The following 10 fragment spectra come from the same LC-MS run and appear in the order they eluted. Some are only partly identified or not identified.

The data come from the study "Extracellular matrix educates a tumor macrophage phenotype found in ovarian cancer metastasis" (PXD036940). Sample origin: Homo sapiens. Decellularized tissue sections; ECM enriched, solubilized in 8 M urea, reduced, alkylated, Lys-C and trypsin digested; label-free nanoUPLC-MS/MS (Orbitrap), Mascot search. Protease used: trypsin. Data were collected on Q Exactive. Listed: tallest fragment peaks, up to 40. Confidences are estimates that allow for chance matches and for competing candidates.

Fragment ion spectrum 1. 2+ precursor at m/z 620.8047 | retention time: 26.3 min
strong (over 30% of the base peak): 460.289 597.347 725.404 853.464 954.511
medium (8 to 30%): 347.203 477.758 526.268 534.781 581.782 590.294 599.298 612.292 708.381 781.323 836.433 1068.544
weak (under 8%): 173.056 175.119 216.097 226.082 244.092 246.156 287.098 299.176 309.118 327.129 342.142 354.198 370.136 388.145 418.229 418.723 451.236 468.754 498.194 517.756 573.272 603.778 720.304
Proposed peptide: (+43.01)-ENTQQHITAR (prob. 90%)
What each peak is:
y1: 175.119
y2: 246.156
y3: 347.203
y4: 460.289
y5: 597.347
y5++: 299.176
y6: 725.404
y7: 853.464
y8: 954.511
y8++: 477.758
y9: 1068.544
y9++: 534.781
b1: 173.056
b2: 287.098
b3: 388.145
b6: 781.323
y6-NH3: 708.381
y6-H2O++: 354.198
y7-NH3: 836.433
y7-H2O++: 418.229
y7-NH3++: 418.723
y8-H2O++: 468.754
y9-NH3++: 526.268
b3-H2O: 370.136
b4-H2O: 498.194
parent-NH3++: 612.292
internal NT: 216.097

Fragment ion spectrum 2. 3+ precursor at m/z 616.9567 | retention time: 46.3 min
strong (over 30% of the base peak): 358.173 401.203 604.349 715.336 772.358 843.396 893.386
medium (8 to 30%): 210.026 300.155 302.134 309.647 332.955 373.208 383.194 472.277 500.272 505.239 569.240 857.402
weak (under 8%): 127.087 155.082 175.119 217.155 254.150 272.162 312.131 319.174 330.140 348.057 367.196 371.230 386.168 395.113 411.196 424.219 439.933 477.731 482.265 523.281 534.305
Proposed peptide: GPP(+15.99)GPM(+15.99)GPP(+15.99)GLAGPP(+15.99)GESGR (prob. 35%); or GPP(+15.99)GP(+15.99)MGPP(+15.99)GLAGPP(+15.99)GESGR (prob. 20%); or other (prob. 45%)
Localization is not certain.
What each peak is (first sequence):
y1: 175.119
y3: 319.174
y5: 505.239
y6++: 309.647
y7: 715.336
y7++: 358.173
y8: 772.358
y9: 843.396
b2: 155.082
b6: 569.240
b10: 893.386
a2: 127.087

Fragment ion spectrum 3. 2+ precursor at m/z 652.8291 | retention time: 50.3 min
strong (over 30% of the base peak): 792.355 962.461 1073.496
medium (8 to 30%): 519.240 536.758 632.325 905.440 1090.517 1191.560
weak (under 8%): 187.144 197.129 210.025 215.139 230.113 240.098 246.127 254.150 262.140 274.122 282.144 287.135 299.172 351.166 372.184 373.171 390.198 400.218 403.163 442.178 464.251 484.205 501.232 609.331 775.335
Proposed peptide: LTQGIC(+57.02)LEQN(+0.98)K (prob. 95%)
What each peak is:
y2: 262.140
y3: 390.198
y4: 519.240
y5: 632.325
y6: 792.355
y7: 905.440
y8: 962.461
y9: 1090.517
y10: 1191.560
b2: 215.139
b4: 400.218
y3-H2O: 372.184
y3-NH3: 373.171
y4-H2O: 501.232
y6-NH3: 775.335
y9-NH3: 1073.496
y9-H2O++: 536.758
b2-H2O: 197.129
a2: 187.144
internal TQ: 230.113
internal IC(+57.02)-CO: 246.127
internal IC(+57.02): 274.122
internal TQG: 287.135
internal QGI: 299.172
internal C(+57.02)LE: 403.163

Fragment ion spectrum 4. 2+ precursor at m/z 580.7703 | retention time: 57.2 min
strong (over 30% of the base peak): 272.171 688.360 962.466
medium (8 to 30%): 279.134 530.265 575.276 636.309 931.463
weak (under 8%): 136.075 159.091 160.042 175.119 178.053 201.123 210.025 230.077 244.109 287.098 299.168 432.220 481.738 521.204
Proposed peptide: NDGWLTSDPR (prob. 99%)
What each peak is:
y1: 175.119
y2: 272.171
y5: 575.276
y6: 688.360
y8: 931.463
b2: 230.077
b3: 287.098
y5-H2O++: 279.134
internal GW: 244.109
immonium W: 159.091

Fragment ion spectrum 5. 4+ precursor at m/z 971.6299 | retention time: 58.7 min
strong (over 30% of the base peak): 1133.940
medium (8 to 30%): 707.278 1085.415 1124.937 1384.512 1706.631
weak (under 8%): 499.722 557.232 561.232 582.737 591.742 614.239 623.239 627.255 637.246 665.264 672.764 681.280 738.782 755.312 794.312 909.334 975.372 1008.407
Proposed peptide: (+43.01)-C(+57.02)VHHGGSTFSC(+57.02)AC(+57.02)LPGYAGDGHQC(+57.02)TDVDEC(+57.02)SENR (prob. 30%); or other (prob. 70%)
What each peak is:
y5: 665.264
y6: 794.312
y7: 909.334
y8: 1008.407
y11: 1384.512
y17++: 975.372
y19++: 1085.415
y20++: 1133.940
b10++: 557.232
b11++: 637.246
b12++: 672.764
y20-H2O++: 1124.937
internal PGYAGD: 561.232

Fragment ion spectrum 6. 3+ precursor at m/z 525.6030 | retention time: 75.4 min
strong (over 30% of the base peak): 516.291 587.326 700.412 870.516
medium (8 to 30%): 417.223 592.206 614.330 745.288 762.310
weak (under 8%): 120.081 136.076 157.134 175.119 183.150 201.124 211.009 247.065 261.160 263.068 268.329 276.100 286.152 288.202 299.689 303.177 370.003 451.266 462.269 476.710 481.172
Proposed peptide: N(+0.98)M(+15.99)SNQLGLLAVNQR (prob. 90%)
What each peak is:
y1: 175.119
y2: 303.177
y3: 417.223
y4: 516.291
y5: 587.326
y6: 700.412
y8: 870.516
b2: 263.068
b5: 592.206
b7: 762.310
y2-NH3: 286.152
b7-NH3: 745.288

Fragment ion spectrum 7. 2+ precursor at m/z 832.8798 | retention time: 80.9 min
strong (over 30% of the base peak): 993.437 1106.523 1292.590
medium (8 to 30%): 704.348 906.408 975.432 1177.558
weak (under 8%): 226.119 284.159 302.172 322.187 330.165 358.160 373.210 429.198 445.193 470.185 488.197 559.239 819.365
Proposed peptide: (+43.01)-SLEDALSSDTSGHFR (prob. 85%); or other (prob. 15%)
What each peak is:
y2: 322.187
y6: 704.348
y7: 819.365
y8: 906.408
y9: 993.437
y10: 1106.523
y11: 1177.558
y12: 1292.590
b4: 488.197
b5: 559.239
y8-NH3++: 445.193
y9-H2O: 975.432
b2-H2O: 226.119
b4-H2O: 470.185
internal LED: 358.160
internal LEDA: 429.198

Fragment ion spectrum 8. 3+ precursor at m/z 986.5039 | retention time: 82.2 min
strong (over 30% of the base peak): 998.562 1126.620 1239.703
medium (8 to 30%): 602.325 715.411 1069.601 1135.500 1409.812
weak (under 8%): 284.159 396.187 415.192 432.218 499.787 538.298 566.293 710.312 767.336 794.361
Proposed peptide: GPSGEAGTAGPP(+15.99)GTP(+15.99)GPQGLLGAP(+15.99)GILGLP(+15.99)GSR (prob. 35%); or other (prob. 65%)
What each peak is:
y4: 432.218
y6: 602.325
y7: 715.411
y10: 998.562
y10++: 499.787
y11: 1069.601
y12: 1126.620
y13: 1239.703
y15: 1409.812
y4-NH3: 415.192
b9-H2O: 710.312
b10-H2O: 767.336
b14-H2O: 1135.500
internal P(+15.99)GI: 284.159
internal P(+15.99)GPQ: 396.187
internal P(+15.99)GPQGL: 566.293

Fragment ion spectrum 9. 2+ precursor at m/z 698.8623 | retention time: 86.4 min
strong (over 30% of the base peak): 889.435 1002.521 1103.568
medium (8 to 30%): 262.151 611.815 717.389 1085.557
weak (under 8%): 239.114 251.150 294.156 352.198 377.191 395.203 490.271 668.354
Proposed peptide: (+43.01)-LHTLGDNLLDSR (prob. 80%); or other (prob. 20%)
What each peak is:
y2: 262.151
y6: 717.389
y8: 889.435
y9: 1002.521
y10: 1103.568
b2: 294.156
b3: 395.203
y10-H2O: 1085.557
b3-H2O: 377.191
internal HT: 239.114
internal HTL: 352.198

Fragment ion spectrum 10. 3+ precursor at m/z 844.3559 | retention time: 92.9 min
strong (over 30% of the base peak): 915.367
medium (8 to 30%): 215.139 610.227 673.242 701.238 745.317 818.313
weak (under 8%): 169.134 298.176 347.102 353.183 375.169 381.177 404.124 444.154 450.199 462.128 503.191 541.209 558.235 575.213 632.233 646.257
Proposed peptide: IEC(+57.02)QDVLDC(+57.02)ADPVTPPGEC(+57.02)C(+57.02)PV (prob. 90%)
What each peak is:
y2: 215.139
y3: 375.169
y7: 818.313
y8: 915.367
b6: 745.317
internal PVT: 298.176
internal DC(+57.02)A: 347.102
internal TPPG: 353.183
internal PPGE: 381.177
internal C(+57.02)QD: 404.124
internal C(+57.02)ADP: 444.154
internal DC(+57.02)AD: 462.128
internal C(+57.02)QDV: 503.191
internal PPGEC(+57.02): 541.209
internal PPGEC(+57.02)C(+57.02): 701.238